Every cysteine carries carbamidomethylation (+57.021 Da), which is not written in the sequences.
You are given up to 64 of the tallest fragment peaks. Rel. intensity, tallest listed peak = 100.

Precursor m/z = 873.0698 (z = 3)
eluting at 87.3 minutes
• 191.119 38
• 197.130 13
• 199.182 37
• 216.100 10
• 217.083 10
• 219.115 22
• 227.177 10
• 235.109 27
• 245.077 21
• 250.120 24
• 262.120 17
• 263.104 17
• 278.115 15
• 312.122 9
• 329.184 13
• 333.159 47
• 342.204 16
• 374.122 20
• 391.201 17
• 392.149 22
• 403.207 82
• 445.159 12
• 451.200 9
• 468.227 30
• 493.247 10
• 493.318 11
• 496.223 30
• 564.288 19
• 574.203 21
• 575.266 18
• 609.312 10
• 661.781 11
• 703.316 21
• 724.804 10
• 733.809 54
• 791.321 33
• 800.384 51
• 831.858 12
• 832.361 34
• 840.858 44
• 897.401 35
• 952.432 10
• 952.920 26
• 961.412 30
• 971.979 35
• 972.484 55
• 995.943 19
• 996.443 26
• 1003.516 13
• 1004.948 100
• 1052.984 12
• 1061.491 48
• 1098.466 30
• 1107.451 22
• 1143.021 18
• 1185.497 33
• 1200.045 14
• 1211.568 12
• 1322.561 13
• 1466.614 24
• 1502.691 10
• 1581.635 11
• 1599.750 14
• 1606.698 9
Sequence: AFNYLSQLVDGSHSHEEQGDGNGR (confidence 0.99)
Elemental formula: C109H161N35O41
Taxon: Ixodes scapularis
Neutral mass: 2616.188 Da
Residues whose order the peaks leave open: A1-F2, S6-Q7, G11-S12, Q18-D20, G21-R24
Ion assignments: y4 at 403.207, y7 at 703.316, y8 at 832.361, y9 at 961.412, y10 at 1098.466, y11 at 1185.497, y12 at 1322.561, y12^2 at 661.781, y14 at 1466.614, y14^2 at 733.809, y15 at 1581.635, y15^2 at 791.321, y16^2 at 840.858, y17^2 at 897.401, y19^2 at 1004.948, y20^2 at 1061.491, y21^2 at 1143.021, y22^2 at 1200.045, b2 at 219.115, b3 at 333.159, b4 at 496.223, b5 at 609.312, y14-H2O^2 at 724.804, y16-H2O^2 at 831.858, y18-H2O^2 at 952.432, y18-NH3^2 at 952.920, y19-H2O^2 at 995.943, y19-NH3^2 at 996.443, y20-NH3^2 at 1052.984, b14-NH3 at 1502.691, a2 at 191.119, a4 at 468.227, int SQ at 216.100, int NY-CO at 250.120, int FN at 262.120, int NY at 278.115, int LSQ at 329.184, int NYL at 391.201

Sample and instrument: Species listed for the study: Ixodes scapularis and Oryctolagus cuniculus. The study identifies proteins forming the inner core layer of Ixodes scapularis attachment cement, aiming to find targets whose disruption would prevent tick feeding. Cement was isolated by laser-capture microdissection from cryosections of rabbit skin biopsies at sites where adult female ticks had been attached for 6 h or 24 h, and proteins were identified by LC-MS/MS, with unfed tick mouthparts used for comparison. Recorded for this sample: extract: urea protein extract, trypsin digest. The proteins underwent trypsin digestion. Spectra were acquired on Q Exactive HF.